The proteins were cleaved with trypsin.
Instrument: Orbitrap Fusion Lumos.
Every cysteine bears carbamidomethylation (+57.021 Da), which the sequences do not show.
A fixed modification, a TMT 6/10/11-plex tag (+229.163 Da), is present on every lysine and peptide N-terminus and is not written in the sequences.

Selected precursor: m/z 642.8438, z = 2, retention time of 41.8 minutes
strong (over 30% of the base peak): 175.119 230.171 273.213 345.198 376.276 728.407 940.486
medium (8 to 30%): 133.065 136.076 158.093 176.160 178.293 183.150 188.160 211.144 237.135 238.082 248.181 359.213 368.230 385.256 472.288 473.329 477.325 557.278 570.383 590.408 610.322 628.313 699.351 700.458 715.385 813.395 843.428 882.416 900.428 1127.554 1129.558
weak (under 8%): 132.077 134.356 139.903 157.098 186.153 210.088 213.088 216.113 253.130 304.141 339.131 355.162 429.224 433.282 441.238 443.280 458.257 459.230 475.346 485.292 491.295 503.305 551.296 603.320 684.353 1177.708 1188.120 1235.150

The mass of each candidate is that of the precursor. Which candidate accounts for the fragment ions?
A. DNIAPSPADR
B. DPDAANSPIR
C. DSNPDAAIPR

The answer is B. Matched b and y ions stand at 3 for A, 12 for B and 5 for C.

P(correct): 0.99
Annotation:
175.119: y1
385.256: y3
472.288: y4
728.407: y7
843.428: y8
940.486: y9
345.198: b1
557.278: b3
628.313: b4
699.351: b5
813.395: b6
900.428: b7
158.093: y1-NH3
368.230: y3-NH3
882.416: b7-H2O
183.150: PI-CO internal
211.144: PI internal
213.088: PD internal
355.162: PDAA internal
230.171: cleaved tag